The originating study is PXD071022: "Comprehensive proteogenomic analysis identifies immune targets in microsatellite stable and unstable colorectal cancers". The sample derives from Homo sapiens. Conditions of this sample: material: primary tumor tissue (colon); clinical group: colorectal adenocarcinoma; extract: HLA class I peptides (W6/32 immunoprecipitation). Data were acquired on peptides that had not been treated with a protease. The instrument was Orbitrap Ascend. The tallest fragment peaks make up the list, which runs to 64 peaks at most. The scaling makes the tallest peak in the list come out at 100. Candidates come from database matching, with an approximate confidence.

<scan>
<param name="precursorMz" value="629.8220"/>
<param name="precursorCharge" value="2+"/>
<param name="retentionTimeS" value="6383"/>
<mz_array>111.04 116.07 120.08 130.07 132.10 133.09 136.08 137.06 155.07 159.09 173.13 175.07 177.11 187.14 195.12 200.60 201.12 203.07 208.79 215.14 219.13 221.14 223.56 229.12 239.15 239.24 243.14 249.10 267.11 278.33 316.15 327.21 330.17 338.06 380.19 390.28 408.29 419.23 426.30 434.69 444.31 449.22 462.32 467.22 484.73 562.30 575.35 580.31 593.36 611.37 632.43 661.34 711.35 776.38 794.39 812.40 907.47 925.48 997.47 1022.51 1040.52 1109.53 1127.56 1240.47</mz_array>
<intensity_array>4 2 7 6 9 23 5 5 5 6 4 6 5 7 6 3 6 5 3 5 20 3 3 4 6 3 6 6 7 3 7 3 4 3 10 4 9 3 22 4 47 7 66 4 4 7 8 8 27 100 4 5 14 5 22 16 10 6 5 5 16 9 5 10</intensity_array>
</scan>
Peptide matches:
1) EHISLMTLDSL: 99%
Mods: none; Theoretical neutral mass: 1257.6275 Da; Matched intensity: 30%; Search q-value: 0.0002
Annotated peaks: {"b7-H2O": 794.39, "y2": 219.13, "b9": 1040.52, "b7": 812.40, "b6": 711.35, "b8-H2O": 907.47, "b3": 380.19, "y1": 132.10, "b10-H2O": 1109.53, "b5": 580.31, "b2": 267.11, "b4-H2O": 449.22, "y3-H2O": 316.15, "b5-H2O": 562.30, "b8": 925.48, "b2-H2O": 249.10, "y2-H2O": 201.12, "b10": 1127.56, "b9-H2O": 1022.51, "TLD internal": 330.17, "b4": 467.22}